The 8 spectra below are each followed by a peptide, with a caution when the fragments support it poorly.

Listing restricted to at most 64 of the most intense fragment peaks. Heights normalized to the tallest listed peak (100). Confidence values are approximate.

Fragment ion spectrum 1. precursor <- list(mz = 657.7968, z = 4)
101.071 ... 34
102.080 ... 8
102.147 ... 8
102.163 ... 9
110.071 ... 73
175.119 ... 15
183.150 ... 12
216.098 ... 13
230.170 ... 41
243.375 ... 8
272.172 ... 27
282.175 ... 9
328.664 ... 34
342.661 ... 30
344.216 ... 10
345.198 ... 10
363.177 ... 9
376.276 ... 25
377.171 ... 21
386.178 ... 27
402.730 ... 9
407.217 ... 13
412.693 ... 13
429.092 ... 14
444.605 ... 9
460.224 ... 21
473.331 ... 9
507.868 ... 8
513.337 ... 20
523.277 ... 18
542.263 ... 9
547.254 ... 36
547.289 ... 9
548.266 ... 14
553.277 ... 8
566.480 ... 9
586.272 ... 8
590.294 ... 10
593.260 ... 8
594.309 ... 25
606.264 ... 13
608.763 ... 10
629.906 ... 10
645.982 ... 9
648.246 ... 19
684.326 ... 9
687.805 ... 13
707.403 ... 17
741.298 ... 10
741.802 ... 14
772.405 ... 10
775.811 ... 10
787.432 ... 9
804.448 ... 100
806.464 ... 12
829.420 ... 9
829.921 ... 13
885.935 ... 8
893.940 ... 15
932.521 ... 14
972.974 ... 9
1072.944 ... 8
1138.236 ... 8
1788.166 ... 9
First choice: [TMT6plex]-M[Oxidation]C[Carbamidomethyl]S[Phospho]PSHSNSPASQQPLANHPR
Probability correct: 60%
Close rivals: [TMT6plex]-M[Oxidation]C[Carbamidomethyl]SPSHSNS[Phospho]PASQQPLANHPR (15%); [TMT6plex]-M[Oxidation]C[Carbamidomethyl]SPSHS[Phospho]NSPASQQPLANHPR (5%); [TMT6plex]-M[Oxidation]C[Carbamidomethyl]SPS[Phospho]HSNSPASQQPLANHPR (5%)
These differ only in where the modification sits.
Peak assignments for the first candidate:
804.448  y(7)
110.071  imm H
230.170  whole tag
101.071  imm Q
272.172  y(2)
594.309  y(5)
648.246  b(9)-H2O++
523.277  y(4)
707.403  y(6)
175.119  y(1)
932.521  y(8)
741.802  b(11)++ isotope
606.264  b(3)-H3PO4
741.298  b(11)++
775.811  b(12)-H2O++
402.730  y(7)++
787.432  y(7)-NH3

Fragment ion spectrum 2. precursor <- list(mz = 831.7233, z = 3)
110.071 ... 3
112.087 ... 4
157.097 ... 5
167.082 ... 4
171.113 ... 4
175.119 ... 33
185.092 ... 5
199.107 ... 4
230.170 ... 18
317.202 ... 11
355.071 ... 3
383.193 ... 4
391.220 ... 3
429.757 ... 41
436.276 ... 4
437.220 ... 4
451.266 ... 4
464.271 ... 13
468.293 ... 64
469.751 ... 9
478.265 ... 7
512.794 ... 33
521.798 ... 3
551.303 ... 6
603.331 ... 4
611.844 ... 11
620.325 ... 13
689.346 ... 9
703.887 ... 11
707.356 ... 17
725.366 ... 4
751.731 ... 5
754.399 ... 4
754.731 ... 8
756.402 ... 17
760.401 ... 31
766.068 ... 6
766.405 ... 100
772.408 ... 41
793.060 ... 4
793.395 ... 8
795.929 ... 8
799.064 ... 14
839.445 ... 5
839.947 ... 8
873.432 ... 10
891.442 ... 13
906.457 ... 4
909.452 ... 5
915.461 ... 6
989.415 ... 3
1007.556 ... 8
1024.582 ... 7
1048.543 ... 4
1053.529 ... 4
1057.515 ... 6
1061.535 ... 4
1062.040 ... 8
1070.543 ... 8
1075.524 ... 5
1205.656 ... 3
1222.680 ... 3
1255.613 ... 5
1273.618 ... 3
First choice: [TMT6plex]-SFSS[Phospho]SPSPSPTPS[Phospho]PHRPPVR
Probability correct: 40%
Close rivals: [TMT6plex]-SFSSSPS[Phospho]PSPTPS[Phospho]PHRPPVR (30%); [TMT6plex]-SFSSSPSPS[Phospho]PTPS[Phospho]PHRPPVR (15%); [TMT6plex]-SFSSS[Phospho]PSPSPTPS[Phospho]PHRPPVR (10%)
These differ only in where the modification sits.
Peak assignments for the first candidate:
468.293  y(4)
429.757  y(7)++
175.119  y(1)
512.794  y(9)-H3PO4++
230.170  whole tag
707.356  b(5)-H3PO4
799.064  p-H3PO4+++
891.442  b(7)-H3PO4
620.325  b(4)-H3PO4
464.271  b(2)
317.202  b(1)
703.887  y(13)-H3PO4++
611.844  y(11)-H3PO4++
795.929  y(15)-H3PO4++
839.947  y(16)-H3PO4++ isotope
1024.582  y(9)-H3PO4
551.303  b(3)
157.097  internal SP-CO
185.092  internal SP
1075.524  b(9)-H3PO4
839.445  y(16)-H3PO4++
112.087  imm R-NH3
436.276  a(2)
451.266  y(4)-NH3
199.107  internal PT
171.113  internal PT-CO
167.082  internal SP-H2O
383.193  internal PSPT
1222.680  y(11)-H3PO4
391.220  internal PHR
110.071  imm H
989.415  b(7)
1273.618  b(11)-H3PO4

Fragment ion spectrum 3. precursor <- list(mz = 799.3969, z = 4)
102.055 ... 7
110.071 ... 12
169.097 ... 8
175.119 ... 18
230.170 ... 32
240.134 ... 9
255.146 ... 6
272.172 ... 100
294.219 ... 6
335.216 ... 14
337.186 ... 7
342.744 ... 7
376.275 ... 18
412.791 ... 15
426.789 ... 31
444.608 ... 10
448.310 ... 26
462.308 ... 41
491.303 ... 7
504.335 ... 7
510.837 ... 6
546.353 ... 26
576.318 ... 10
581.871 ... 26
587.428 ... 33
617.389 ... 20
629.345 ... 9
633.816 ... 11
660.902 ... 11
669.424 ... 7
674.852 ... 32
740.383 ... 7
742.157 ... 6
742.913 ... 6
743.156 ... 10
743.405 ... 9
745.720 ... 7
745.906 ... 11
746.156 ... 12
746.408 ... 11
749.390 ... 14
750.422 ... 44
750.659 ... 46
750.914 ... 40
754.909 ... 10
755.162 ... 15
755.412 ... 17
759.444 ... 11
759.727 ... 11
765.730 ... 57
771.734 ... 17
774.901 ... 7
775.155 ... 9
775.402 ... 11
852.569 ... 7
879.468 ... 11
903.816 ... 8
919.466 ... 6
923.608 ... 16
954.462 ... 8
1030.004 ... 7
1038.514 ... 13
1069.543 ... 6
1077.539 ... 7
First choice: [TMT6plex]-K[TMT6plex]PPAAPAAASSSSS[Phospho]PSERPAEQVT[Phospho]PR
Probability correct: 50%
Close rivals: [TMT6plex]-K[TMT6plex]PPAAPAAASSSSS[Phospho]PS[Phospho]ERPAEQVTPR (10%); [TMT6plex]-K[TMT6plex]PPAAPAAASSS[Phospho]SSPSERPAEQVT[Phospho]PR (10%); [TMT6plex]-K[TMT6plex]PPAAPAAASS[Phospho]SSSPSERPAEQVT[Phospho]PR (10%)
These differ only in where the modification sits.
Peak assignments for the first candidate:
272.172  y(2)
462.308  b(5)++
587.428  b(1)
674.852  y(12)-H3PO4++
230.170  whole tag
426.789  b(4)++
546.353  b(7)++
581.871  b(8)++
617.389  b(9)++
175.119  y(1)
923.608  b(5)
879.468  y(8)-H3PO4
775.402  p-H3PO4++++ 2nd isotope
660.902  b(10)++
775.155  p-H3PO4++++ isotope
240.134  internal PAA
774.901  p-H3PO4++++
342.744  b(2)++
102.055  imm E
852.569  b(4)
337.186  internal PPAA
294.219  b(1)++
255.146  y(2)-NH3
510.837  b(6)++

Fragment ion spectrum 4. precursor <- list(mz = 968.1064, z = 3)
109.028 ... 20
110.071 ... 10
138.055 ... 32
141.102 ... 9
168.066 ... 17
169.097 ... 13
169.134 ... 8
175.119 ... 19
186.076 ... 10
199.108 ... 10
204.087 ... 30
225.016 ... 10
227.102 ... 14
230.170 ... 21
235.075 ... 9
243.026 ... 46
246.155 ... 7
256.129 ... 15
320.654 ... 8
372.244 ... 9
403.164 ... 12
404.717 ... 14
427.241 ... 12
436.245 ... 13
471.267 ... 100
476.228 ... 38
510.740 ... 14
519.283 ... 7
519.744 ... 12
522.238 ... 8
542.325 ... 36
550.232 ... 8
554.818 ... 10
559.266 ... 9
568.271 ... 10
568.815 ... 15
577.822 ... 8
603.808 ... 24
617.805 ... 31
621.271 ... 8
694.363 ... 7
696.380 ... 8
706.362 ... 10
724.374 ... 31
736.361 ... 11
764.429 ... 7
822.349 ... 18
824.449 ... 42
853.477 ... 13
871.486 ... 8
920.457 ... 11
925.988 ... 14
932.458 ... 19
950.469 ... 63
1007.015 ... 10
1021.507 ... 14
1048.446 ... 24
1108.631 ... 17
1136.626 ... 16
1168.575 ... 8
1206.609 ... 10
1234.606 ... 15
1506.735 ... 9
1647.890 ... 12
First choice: [TMT6plex]-SRS[Phospho]PVDSPVPASM[Oxidation]FAPEPSS[Phospho]PGAAR
Probability correct: 70%
Close rivals: [TMT6plex]-S[Phospho]RSPVDSPVPASM[Oxidation]FAPEPSS[Phospho]PGAAR (15%); [TMT6plex]-SRS[Phospho]PVDSPVPASM[Oxidation]FAPEPS[Phospho]SPGAAR (5%)
These differ only in where the modification sits.
Peak assignments for the first candidate:
471.267  y(5)
950.469  y(10)-H3PO4
476.228  b(6)++
542.325  b(3)-H3PO4
617.805  b(9)++
724.374  y(8)-H3PO4
1048.446  y(10)
230.170  whole tag
175.119  y(1)
822.349  y(8)
1136.626  b(9)-H3PO4
1234.606  b(9)
568.815  b(9)-H3PO4++
256.129  internal PAS
227.102  internal PE
510.740  b(7)-H2O++
1021.507  y(11)-H3PO4
853.477  b(6)-H3PO4
169.097  internal PA
403.164  y(8)-NH3++
427.241  b(6)-H3PO4++
519.744  b(7)++
736.361  b(12)-H2O++
568.271  b(8)++
199.108  internal PE-CO
1206.609  a(9)
141.102  internal PA-CO
235.075  internal SM[Oxidation]
559.266  b(8)-H2O++
320.654  b(3)++
1168.575  y(12)-H3PO4
696.380  b(12)-H3PO4++
621.271  internal PASM[Oxidation]FA
550.232  internal PASM[Oxidation]F
246.155  y(2)
519.283  b(8)-H3PO4++

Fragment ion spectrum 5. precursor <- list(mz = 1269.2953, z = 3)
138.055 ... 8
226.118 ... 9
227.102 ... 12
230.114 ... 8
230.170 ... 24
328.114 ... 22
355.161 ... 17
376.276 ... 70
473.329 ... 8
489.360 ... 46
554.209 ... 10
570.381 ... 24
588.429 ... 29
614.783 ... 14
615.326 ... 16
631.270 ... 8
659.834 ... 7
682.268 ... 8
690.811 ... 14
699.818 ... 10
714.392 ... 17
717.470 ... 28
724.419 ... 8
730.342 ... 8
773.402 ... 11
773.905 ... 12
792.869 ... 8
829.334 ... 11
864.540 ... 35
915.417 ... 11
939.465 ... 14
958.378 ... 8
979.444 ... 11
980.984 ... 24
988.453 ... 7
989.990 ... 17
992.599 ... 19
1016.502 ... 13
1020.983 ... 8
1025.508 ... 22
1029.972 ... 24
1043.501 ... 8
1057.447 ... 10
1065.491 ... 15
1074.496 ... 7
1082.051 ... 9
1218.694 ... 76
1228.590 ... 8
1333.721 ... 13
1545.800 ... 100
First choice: [TMT6plex]-RC[Carbamidomethyl]S[Phospho]VTSVESTVSSGTQTAIPDDPEQFEVIK[TMT6plex]
Probability correct: 70%
Close rivals: [TMT6plex]-RC[Carbamidomethyl]SVTS[Phospho]VESTVSSGTQTAIPDDPEQFEVIK[TMT6plex] (15%); [TMT6plex]-RC[Carbamidomethyl]SVT[Phospho]SVESTVSSGTQTAIPDDPEQFEVIK[TMT6plex] (10%)
These differ only in where the modification sits.
Peak assignments for the first candidate:
1545.800  y(11)
1218.694  y(8)
376.276  y(1)
489.360  y(2)
864.540  y(5)
588.429  y(3)
717.470  y(4)
230.170  whole tag
1029.972  b(17)-H2O++
1025.508  b(18)-H3PO4++
328.114  internal PDD
992.599  y(6)
355.161  internal PEQ
714.392  b(4)-H3PO4
989.990  b(17)-H3PO4++
615.326  b(3)-H3PO4
1065.491  b(18)-H2O++
614.783  b(8)++
939.465  b(16)-H3PO4++
1333.721  y(9)
773.905  y(11)++ isotope
227.102  internal PE
773.402  y(11)++
979.444  b(16)-H2O++
915.417  b(15)-H2O++
699.818  b(10)-H2O++
554.209  internal PDDPE
1082.051  b(19)-H3PO4++
682.268  internal PDDPEQ
792.869  b(12)-H2O++
631.270  internal PEQFE
730.342  internal PEQFEV
230.114  internal TQ
988.453  b(16)++
659.834  b(10)-H3PO4++
1074.496  b(18)++

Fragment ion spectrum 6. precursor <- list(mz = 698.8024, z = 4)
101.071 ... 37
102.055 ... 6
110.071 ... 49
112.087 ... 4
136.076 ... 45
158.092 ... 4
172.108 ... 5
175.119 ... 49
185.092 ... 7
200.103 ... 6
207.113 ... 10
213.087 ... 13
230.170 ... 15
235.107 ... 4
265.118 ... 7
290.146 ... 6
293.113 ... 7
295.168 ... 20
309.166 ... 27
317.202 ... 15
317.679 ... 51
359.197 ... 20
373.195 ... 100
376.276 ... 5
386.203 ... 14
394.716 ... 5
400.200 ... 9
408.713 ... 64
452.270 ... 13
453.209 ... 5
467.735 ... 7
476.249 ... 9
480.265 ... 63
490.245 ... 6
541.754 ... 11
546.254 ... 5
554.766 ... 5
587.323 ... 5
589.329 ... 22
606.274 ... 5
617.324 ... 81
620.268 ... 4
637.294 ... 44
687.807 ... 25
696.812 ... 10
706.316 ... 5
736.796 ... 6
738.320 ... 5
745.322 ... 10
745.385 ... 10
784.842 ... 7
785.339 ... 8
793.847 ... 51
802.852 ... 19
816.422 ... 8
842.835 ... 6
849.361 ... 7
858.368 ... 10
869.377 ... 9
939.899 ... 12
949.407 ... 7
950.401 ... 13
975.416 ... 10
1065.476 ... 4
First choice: [TMT6plex]-SYHQAYEPDYEGRYS[Phospho]PSYDR
Probability correct: 99%
Precursor mass error: +1.8 ppm | Bonds covered: 12 of 19
Peak assignments:
373.195  b(4)++
617.324  b(3)
408.713  b(5)++
480.265  b(2)
793.847  y(13)-H3PO4++
110.071  imm H
175.119  y(1)
136.076  imm Y
637.294  y(5)
101.071  imm Q
309.166  b(3)++
687.807  y(11)-H3PO4++
589.329  a(3)
230.170  whole tag
317.202  b(1)
213.087  internal PD
452.270  a(2)
939.899  y(15)-H3PO4++
541.754  y(9)-H3PO4++
975.416  y(16)-H3PO4++
207.113  internal AY-CO
745.385  b(4)
858.368  y(14)-H3PO4++
745.322  y(12)-H3PO4++
869.377  y(7)-H3PO4
400.200  b(5)-NH3++
816.422  b(5)
265.118  internal YE-CO
185.092  internal PS
293.113  internal YE
842.835  y(13)++
200.103  internal QA
490.245  b(6)++
290.146  y(2)
102.055  imm E
736.796  y(11)++
172.108  internal QA-CO
706.316  y(6)-H3PO4
554.766  b(7)++
606.274  y(10)-H3PO4++
453.209  y(3)
546.254  b(7)-NH3++
112.087  imm R-NH3
235.107  internal AY
158.092  y(1)-NH3
620.268  y(5)-NH3

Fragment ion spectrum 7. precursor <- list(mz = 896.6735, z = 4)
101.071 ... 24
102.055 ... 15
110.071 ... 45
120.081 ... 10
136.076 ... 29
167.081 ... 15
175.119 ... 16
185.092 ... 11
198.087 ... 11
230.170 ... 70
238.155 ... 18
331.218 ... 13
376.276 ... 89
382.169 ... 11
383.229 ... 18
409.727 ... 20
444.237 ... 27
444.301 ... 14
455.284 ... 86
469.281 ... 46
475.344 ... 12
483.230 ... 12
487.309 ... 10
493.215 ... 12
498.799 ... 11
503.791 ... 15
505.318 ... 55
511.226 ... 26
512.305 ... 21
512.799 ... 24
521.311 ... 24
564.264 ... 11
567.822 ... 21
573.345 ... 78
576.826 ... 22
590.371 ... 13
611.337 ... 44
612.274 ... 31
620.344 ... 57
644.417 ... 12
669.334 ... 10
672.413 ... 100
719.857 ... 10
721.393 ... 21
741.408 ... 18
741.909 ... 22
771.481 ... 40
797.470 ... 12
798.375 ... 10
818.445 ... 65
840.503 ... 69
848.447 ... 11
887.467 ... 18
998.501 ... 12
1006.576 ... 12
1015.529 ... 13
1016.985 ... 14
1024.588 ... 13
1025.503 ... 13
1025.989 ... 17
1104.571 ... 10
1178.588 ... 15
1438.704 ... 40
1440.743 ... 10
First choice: [TMT6plex]-TLEVVS[Phospho]PSQSVTGSAGHTPYYQS[Phospho]PTDEK[TMT6plex]
Probability correct: 98%
Precursor mass error: +2.1 ppm | Bonds covered: 10 of 27
Peak assignments:
672.413  b(4)
376.276  y(1)
573.345  b(3)
230.170  whole tag
840.503  b(6)-H3PO4
818.445  y(5)
620.344  y(3)
505.318  y(2)
110.071  imm H
1438.704  y(10)-H3PO4
771.481  b(5)
136.076  imm Y
444.237  y(6)-H3PO4++
101.071  imm Q
721.393  y(4)
409.727  y(5)++
887.467  y(6)-H3PO4
102.055  imm E
167.081  internal PS-H2O
1178.588  y(8)-H3PO4
444.301  b(2)
1015.529  y(7)-H3PO4
331.218  b(1)
1024.588  b(8)-H3PO4
644.417  a(4)
185.092  internal PS
487.309  y(2)-H2O
719.857  y(10)-H3PO4++

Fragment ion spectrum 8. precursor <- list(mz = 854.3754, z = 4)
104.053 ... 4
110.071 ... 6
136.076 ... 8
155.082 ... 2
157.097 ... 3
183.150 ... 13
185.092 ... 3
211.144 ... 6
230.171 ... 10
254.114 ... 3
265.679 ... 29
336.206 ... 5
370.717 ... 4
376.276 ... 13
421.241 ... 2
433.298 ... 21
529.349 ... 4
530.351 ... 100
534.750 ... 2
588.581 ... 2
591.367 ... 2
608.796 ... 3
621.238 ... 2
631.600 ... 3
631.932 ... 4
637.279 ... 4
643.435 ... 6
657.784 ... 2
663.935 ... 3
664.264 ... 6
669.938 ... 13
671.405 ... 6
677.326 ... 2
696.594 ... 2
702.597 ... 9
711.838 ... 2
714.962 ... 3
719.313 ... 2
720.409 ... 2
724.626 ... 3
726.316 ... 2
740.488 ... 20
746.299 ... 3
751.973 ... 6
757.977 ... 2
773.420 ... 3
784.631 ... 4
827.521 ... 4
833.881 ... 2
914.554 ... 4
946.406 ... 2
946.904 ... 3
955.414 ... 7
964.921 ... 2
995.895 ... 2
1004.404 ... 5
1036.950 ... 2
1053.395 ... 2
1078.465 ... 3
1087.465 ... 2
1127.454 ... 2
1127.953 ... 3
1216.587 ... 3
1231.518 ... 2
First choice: [TMT6plex]-GRLDS[Phospho]TEMDHS[Phospho]ENEDYTMSSPLPGK[TMT6plex]
Probability correct: 90%
Close rivals: [TMT6plex]-GRLDST[Phospho]EMDHS[Phospho]ENEDYTMSSPLPGK[TMT6plex] (10%)
These differ only in where the modification sits.
Precursor mass error: +3.7 ppm | Bonds covered: 13 of 24
Peak assignments for the first candidate:
530.351  y(3)
265.679  y(3)++
433.298  y(2)
740.488  y(5)
376.276  y(1)
183.150  internal PL-CO
230.171  whole tag
702.597  b(15)+++
136.076  imm Y
643.435  y(4)
671.405  b(4)
110.071  imm H
211.144  internal PL
1004.404  b(15)-H3PO4++
336.206  b(4)++
914.554  y(7)
104.053  imm M
370.717  b(5)-H3PO4++
827.521  y(6)
157.097  internal SP-CO
608.796  b(9)-H3PO4++
185.092  internal SP
1216.587  b(9)-H3PO4
726.316  b(10)++
534.750  b(7)++
677.326  b(10)-H3PO4++
657.784  b(9)++
421.241  b(6)-H3PO4++
155.082  internal PG
1053.395  b(15)++
621.238  b(13)+++

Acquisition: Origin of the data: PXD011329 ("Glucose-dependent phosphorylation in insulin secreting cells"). The sample was prepared from Rattus norvegicus. The protein sample was treated with trypsin for digestion. MS used: LTQ Orbitrap Elite.